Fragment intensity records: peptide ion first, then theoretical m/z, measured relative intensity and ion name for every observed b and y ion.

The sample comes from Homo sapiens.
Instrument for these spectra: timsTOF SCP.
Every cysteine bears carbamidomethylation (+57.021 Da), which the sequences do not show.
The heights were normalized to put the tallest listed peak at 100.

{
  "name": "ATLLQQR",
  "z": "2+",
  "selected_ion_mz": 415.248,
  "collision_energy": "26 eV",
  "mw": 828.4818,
  "Mz": [303.178, 431.236, 544.320, 657.404, 758.452],
  "relInt": [28.8, 45.5, 100.0, 85.2, 12.3],
  "annotation": ["y2", "y3", "y4", "y5", "y6"]
}

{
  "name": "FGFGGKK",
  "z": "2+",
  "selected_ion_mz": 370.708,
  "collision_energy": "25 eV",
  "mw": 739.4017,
  "Mz": [332.229, 389.251, 466.208, 536.319, 593.341, 594.303],
  "relInt": [100.0, 88.2, 74.1, 77.6, 98.8, 61.2],
  "annotation": ["y3", "y4", "b5", "y5", "y6", "b6"]
}

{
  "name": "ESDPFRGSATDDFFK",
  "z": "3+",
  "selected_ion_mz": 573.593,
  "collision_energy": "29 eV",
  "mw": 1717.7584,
  "Mz": [294.181, 422.198, 441.250, 556.277, 572.275, 645.809, 671.304, 694.336, 732.331, 751.849, 772.351, 795.365, 843.388, 876.385, 930.420, 947.422, 987.442],
  "relInt": [55.7, 83.3, 21.1, 38.9, 60.5, 13.0, 80.5, 50.8, 67.0, 100.0, 42.2, 32.4, 48.7, 40.0, 25.4, 18.9, 36.8],
  "annotation": ["y2", "y7^2", "y3", "y4", "y10^2", "y11^2", "y5", "y12^2", "b6", "y13^2", "y6", "y14^2", "y7", "b8", "y8", "b9", "y9"]
}